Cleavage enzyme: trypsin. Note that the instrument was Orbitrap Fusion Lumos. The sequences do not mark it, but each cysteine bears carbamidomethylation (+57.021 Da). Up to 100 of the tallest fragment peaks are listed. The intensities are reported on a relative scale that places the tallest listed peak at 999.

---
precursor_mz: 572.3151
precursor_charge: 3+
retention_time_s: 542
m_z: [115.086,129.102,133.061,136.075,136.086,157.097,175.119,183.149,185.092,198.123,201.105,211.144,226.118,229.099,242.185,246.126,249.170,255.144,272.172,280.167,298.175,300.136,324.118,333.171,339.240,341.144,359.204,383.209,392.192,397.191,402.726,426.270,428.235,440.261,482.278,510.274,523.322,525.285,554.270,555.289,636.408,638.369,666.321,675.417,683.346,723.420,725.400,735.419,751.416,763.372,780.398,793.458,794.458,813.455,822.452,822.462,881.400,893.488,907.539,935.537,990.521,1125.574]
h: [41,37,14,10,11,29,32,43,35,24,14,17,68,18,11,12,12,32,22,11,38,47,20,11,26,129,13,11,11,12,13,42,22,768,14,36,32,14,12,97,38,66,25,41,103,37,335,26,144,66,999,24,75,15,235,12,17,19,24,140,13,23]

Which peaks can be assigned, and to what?
175.119 = y1 +R; 272.172 = y2 +P; 440.261 = y4 +PA; 555.289 = y5 +D; 683.346 = y6 +Q; 780.398 = y7 +P; 893.488 = y8 +I; 185.092 = b2 +SP; 298.175 = b3 +L; 426.270 = b4 +K; 523.322 = b5 +P; 725.400 = b7 +MA; 822.452 = b8 +P; 935.537 = b9 +I; 255.144 = y2-NH3; 666.321 = y6-NH3; 333.171 = y6-H2O 2+; 763.372 = y7-NH3; 280.167 = b3-H2O; 402.726 = b8-H2O 2+; 157.097 = a2; 794.458 = a8; 907.539 = a9; 183.149 = int(PL-CO); 198.123 = int(PQ-CO); 201.105 = int(PM-CO); 211.144 = int(PL); 226.118 = int(PQ); 229.099 = int(PM); 242.185 = int(LK); 300.136 = int(PMA); 339.240 = int(PLK); 341.144 = int(PQD); 397.191 = int(PMAP); 428.235 = int(KPMA); 510.274 = int(PMAPI); 638.369 = int(PLKPMA)

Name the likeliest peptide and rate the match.
  SPLKPMAPIPQDPAPR 99%